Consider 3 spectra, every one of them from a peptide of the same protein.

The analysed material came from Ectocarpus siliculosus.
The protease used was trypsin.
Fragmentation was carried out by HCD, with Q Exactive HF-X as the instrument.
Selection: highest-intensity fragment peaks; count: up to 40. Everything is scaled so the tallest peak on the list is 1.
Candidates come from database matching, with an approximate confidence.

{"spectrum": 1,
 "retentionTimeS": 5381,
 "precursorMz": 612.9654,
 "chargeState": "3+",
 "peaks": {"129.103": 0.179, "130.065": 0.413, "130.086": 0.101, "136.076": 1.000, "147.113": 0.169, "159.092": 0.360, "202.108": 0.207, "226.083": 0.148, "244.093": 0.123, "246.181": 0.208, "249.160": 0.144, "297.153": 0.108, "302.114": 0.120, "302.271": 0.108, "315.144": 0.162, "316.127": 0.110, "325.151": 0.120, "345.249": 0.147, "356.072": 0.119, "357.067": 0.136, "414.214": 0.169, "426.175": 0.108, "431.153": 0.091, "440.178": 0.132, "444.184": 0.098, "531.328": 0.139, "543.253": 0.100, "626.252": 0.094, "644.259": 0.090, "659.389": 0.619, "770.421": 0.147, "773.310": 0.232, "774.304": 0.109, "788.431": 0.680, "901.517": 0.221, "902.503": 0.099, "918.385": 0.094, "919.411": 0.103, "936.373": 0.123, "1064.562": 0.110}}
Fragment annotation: y1 147.113, y2 246.181, y3 345.249, y4 531.328, y6 659.389, y7 788.431, y8 901.517, b2 244.093, b5 644.259, b6 773.310, b7 936.373, y1-H2O 129.103, y1-NH3 130.086, y7-H2O 770.421, b2-H2O 226.083, b3-H2O 325.151, b4-H2O 440.178, b5-H2O 626.252, internal DW 302.114, internal GAW 315.144, internal WE 316.127, internal GAWV 414.214, internal DWE 431.153, immonium Y 136.076, immonium W 159.092
First choice: ENVDWEYLEGAWVVK
Estimated probability: 0.99

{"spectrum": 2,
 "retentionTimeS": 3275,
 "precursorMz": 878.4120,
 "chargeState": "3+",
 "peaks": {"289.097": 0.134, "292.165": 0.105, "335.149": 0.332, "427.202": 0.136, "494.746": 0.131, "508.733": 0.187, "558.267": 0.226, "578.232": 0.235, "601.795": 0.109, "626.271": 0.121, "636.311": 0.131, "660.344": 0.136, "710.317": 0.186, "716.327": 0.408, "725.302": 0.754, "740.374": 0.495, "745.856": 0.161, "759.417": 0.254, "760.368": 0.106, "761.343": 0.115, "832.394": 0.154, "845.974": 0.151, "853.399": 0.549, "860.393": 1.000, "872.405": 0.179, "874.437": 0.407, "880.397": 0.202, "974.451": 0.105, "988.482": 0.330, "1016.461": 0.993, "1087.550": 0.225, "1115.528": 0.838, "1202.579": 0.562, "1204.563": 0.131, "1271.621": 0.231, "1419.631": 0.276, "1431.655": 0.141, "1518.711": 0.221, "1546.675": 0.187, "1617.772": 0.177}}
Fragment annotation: y2 335.149, y4 578.232, y5 725.302, y6 853.399, y6²⁺ 427.202, y7 1016.461, y7²⁺ 508.733, y8 1115.528, y8²⁺ 558.267, y10 1271.621, y10²⁺ 636.311, y11 1431.655, y11²⁺ 716.327, y12 1546.675, y14²⁺ 880.397, b5 660.344, b6 759.417, b7 874.437, b8 988.482, b8²⁺ 494.746, b9 1087.550, b10 1202.579, b10²⁺ 601.795, b12 1419.631, b12²⁺ 710.317, b13 1518.711, b14 1617.772, p-H2O³⁺ 872.405, internal YK 292.165
First choice: FQREVVDNVDC(+57.02)GVVYKFNEC(+57.02)R
Estimated probability: 0.99

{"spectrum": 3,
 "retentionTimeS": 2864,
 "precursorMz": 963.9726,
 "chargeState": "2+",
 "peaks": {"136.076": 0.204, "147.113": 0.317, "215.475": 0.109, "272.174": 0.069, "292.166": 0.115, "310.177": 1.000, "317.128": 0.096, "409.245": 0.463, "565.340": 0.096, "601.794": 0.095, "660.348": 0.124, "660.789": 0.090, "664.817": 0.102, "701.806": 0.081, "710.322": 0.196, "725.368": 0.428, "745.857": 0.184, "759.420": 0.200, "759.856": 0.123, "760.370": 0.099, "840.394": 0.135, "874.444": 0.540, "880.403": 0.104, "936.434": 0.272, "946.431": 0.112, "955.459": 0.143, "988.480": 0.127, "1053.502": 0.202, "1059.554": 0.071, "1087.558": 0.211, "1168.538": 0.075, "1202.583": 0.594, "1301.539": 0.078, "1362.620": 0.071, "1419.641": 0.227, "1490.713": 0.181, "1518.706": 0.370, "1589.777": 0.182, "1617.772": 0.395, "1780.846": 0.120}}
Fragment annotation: y1 147.113, y2 310.177, y3 409.245, y5 565.340, y6 725.368, y7 840.394, y9 1053.502, y10 1168.538, b5 660.348, b6 759.420, b7 874.444, b8 988.480, b9 1087.558, b10 1202.583, b10²⁺ 601.794, b11 1362.620, b12 1419.641, b12²⁺ 710.322, b13 1518.706, b13²⁺ 759.856, b14 1617.772, b15 1780.846, y2-H2O 292.166, b12-NH3²⁺ 701.806, a13 1490.713, a14 1589.777, p-NH3²⁺ 955.459, internal C(+57.02)GV 317.128, immonium Y 136.076
First choice: FQREVVDNVDC(+57.02)GVVYK
Estimated probability: 0.99

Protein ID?
Adhesin domain-containing protein (Esi_0024_0144, D8LJ91).

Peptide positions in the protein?
FQREVVDNVDCGVVYK (78-93), FQREVVDNVDCGVVYKFNECR (78-98), ENVDWEYLEGAWVVK (256-270).

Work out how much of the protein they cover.
Sequence coverage is 12% (36 of 292 residues).